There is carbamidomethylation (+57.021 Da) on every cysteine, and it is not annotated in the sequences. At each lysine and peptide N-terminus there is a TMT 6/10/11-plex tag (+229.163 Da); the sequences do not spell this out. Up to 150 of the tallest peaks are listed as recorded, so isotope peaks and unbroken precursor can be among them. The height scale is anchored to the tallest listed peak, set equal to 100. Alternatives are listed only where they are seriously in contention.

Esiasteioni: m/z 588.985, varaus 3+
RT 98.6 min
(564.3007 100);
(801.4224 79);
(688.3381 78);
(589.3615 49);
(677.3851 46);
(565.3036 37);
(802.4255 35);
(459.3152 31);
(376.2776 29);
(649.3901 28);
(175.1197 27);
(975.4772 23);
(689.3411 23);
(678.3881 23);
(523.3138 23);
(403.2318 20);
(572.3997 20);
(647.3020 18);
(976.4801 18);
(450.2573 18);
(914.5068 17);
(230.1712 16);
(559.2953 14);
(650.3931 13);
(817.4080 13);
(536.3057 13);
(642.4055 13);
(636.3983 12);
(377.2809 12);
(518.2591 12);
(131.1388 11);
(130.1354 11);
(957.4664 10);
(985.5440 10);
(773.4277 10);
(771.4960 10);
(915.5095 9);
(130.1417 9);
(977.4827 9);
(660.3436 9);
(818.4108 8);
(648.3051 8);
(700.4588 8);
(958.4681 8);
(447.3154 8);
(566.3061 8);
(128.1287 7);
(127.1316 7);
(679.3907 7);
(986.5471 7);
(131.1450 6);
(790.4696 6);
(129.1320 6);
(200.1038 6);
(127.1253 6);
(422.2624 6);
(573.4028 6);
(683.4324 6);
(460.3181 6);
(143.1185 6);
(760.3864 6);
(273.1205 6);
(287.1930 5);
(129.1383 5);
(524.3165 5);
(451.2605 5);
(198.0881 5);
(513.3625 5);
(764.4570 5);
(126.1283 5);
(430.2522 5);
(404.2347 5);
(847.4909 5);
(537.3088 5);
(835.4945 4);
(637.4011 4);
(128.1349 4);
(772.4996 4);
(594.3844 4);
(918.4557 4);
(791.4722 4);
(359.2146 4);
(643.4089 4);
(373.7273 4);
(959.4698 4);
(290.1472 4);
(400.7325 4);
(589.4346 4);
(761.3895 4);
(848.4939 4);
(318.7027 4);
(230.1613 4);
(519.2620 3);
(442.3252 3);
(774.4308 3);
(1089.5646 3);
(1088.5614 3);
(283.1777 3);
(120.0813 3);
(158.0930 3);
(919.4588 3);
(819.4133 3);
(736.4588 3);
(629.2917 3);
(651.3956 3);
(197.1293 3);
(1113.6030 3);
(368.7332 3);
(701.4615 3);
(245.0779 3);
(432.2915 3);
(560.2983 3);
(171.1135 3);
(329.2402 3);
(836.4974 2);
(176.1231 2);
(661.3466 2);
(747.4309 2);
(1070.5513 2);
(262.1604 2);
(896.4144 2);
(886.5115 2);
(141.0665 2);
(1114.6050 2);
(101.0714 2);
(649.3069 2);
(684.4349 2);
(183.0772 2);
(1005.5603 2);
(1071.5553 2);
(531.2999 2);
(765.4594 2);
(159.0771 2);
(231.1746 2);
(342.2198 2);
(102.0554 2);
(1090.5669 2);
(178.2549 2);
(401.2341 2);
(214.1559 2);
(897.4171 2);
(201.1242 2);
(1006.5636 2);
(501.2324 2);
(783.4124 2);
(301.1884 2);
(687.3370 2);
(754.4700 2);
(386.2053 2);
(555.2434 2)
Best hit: GYNILGTGIEDIDR (99%)
PTMs: only the fixed ones | Elemental formula: C74[13C]4H126N19[15N]O26 | Matched intensity: 51% | Protein's organism: Desulfitobacterium hafniense | Neutral mass: 1763.933 Da | Residues the ladder does not order: none
Matched peaks:
102.0554,imm(E)
126.1283,reporter
127.1253,reporter
127.1316,reporter
128.1287,reporter
128.1349,reporter
129.1320,reporter
129.1383,reporter
130.1354,reporter
130.1417,reporter
131.1388,reporter
131.1450,reporter
141.0665,int GT-H2O
143.1185,int LG-CO
158.0930,y1-NH3+
159.0771,int GT
171.1135,int LG
175.1197,y1+
176.1231,y1+ 13C
230.1712,whole tag
231.1746,whole tag 13C
245.0779,int ED
273.1205,y2-NH3+
287.1930,b1+
290.1472,y2+
386.2053,y3-NH3+
403.2318,y3+
404.2347,y3+ 13C
422.2624,a2+
450.2573,b2+
451.2605,b2+ 13C
501.2324,y4-NH3+
518.2591,y4+
519.2620,y4+ 13C
536.3057,a3+
537.3088,a3+ 13C
564.3007,b3+
565.3036,b3+ 13C
566.3061,b3+ 13C2
629.2917,y5-H2O+
647.3020,y5+
648.3051,y5+ 13C
649.3069,y5+ 13C2
649.3901,a4+
650.3931,a4+ 13C
651.3956,a4+ 13C2
677.3851,b4+
678.3881,b4+ 13C
679.3907,b4+ 13C2
760.3864,y6+
761.3895,y6+ 13C
790.4696,b5+
791.4722,b5+ 13C
817.4080,y7+
818.4108,y7+ 13C
819.4133,y7+ 13C2
847.4909,b6+
848.4939,b6+ 13C
918.4557,y8+
919.4588,y8+ 13C
957.4664,y9-H2O+
958.4681,y9-H2O+ 13C
959.4698,y9-H2O+ 13C2
975.4772,y9+
976.4801,y9+ 13C
977.4827,y9+ 13C2
1005.5603,b8+
1006.5636,b8+ 13C
1070.5513,y10-H2O+
1071.5553,y10-H2O+ 13C
1088.5614,y10+
1089.5646,y10+ 13C
1090.5669,y10+ 13C2

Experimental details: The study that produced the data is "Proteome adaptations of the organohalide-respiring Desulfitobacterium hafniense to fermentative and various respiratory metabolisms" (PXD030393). The sample analysed here came from Desulfitobacterium hafniense DCB-2. Conditions of this sample: strain: DCB-2; material: cells; extract: OFF-Gel peptide fraction; fraction: 01. Enzyme: trypsin. Measured on Orbitrap Fusion Lumos (HCD).